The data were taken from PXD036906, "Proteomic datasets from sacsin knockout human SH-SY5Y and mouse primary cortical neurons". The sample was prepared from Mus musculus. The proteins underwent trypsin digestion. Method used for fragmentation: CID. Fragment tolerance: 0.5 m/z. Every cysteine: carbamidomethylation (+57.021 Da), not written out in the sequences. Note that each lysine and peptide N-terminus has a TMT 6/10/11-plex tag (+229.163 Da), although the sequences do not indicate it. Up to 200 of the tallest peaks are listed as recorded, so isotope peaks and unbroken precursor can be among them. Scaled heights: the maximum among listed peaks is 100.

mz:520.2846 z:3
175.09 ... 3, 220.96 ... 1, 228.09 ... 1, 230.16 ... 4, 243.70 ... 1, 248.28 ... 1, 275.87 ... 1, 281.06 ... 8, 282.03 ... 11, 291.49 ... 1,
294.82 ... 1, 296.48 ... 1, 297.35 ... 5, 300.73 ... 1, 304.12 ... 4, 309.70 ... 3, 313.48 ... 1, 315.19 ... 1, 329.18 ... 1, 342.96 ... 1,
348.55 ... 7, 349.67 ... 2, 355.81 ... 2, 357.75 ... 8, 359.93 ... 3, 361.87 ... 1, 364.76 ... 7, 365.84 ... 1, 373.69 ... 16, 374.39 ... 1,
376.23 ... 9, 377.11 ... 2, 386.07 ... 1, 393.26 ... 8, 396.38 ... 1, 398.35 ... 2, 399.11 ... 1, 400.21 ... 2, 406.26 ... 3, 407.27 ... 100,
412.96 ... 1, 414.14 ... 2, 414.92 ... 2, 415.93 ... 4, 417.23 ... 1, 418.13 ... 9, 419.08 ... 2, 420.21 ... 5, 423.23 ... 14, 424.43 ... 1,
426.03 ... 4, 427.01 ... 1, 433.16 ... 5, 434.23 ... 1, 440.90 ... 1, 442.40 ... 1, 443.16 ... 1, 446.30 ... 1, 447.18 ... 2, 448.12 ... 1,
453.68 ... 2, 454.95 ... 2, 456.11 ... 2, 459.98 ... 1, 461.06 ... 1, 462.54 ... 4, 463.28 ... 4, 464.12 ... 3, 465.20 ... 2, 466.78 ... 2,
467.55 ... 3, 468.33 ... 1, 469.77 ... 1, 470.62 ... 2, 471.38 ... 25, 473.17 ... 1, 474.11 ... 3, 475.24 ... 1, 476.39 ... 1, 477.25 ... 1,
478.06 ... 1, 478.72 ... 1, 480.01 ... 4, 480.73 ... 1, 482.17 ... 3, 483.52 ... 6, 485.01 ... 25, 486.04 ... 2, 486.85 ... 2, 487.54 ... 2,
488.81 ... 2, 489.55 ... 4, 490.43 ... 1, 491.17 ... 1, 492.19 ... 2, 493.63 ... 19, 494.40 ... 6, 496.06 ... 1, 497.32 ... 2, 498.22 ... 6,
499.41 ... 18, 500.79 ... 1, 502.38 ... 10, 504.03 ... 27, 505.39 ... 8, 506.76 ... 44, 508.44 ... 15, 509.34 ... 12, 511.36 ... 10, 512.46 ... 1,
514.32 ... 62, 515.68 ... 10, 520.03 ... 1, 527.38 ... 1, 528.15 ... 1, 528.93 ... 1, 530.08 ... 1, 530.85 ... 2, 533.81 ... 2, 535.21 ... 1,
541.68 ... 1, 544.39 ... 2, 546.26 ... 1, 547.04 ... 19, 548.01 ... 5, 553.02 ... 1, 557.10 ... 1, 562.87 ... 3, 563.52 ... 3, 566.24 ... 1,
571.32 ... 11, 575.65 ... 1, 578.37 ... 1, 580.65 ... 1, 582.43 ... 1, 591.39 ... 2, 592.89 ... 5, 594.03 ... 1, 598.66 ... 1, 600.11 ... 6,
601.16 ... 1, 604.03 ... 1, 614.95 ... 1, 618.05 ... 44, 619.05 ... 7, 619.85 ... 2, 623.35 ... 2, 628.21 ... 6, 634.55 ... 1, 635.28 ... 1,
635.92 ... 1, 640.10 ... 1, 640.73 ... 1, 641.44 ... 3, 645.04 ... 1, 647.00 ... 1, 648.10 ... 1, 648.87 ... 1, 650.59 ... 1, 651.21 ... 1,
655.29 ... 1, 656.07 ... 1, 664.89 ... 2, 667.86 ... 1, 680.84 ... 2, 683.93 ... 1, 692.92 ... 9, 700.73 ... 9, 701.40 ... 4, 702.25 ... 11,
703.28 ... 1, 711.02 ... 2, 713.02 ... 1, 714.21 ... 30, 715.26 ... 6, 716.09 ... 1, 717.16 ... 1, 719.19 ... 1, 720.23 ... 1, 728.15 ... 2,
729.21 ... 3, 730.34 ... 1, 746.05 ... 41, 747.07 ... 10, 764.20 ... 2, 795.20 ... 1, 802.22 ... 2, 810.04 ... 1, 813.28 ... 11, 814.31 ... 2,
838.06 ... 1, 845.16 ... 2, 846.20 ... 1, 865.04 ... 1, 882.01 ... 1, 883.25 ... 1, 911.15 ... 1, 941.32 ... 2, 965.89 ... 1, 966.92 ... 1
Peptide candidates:
1. AVVTNVQAENER - high
Modifications: only the fixed ones; Formula: C62[13C]4H112N19[15N]O23; Precursor error: +0.4 ppm; Explained intensity: 46%; Source protein: Protein bicaudal D homolog 1 (Bicd1, Q8BR07); Residues: 121-132
Assignments:
- 373.69: y6^2+
- 400.21: b2
- 407.27: b6^2+
- 418.13: y3
- 419.08: y3 isotope
- 423.23: y7^2+
- 480.01: y8^2+
- 506.76: b8^2+
- 514.32: parent-18^3+
- 547.04: y4
- 548.01: y4 isotope
- 571.32: b9^2+ or y10-18^2+
- 618.05: y5
- 619.05: y5 isotope
- 692.92: b11^2+
- 714.21: b5
- 715.26: b5 isotope
- 746.05: y6
- 747.07: y6 isotope
- 813.28: b6
- 814.31: b6 isotope